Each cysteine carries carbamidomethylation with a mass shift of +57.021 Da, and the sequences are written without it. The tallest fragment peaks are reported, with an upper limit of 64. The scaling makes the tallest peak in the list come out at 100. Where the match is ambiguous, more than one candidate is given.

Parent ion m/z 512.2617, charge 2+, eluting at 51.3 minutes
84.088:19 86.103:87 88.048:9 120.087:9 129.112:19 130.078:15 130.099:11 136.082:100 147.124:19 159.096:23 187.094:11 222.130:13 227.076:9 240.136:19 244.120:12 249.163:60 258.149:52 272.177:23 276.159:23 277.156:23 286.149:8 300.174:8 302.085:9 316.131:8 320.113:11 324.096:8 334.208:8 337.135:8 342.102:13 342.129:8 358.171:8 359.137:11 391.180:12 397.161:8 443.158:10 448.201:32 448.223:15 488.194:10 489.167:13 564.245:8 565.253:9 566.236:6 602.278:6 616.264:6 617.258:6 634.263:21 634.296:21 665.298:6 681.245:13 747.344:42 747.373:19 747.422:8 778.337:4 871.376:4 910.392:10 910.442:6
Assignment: IYLWGDEK 0.99
PTMs: none | Elemental formula: C49H70N10O14 | Precursor mass error: +1.5 ppm | Neutral mass: 1022.509 Da
Matched peaks: {"y2": 276.159, "y3": 391.180, "y4": 448.201, "y5": 634.296, "y6": 747.373, "y7": 910.442, "b2": 277.156, "y2-H2O": 258.149, "y5-H2O": 616.264, "y5-NH3": 617.258, "a2": 249.163, "internal WGD": 359.137}

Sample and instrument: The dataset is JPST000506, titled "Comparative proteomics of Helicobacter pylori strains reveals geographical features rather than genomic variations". Sample conditions: organism: Helicobacter pylori. Protein digestion was performed with trypsin.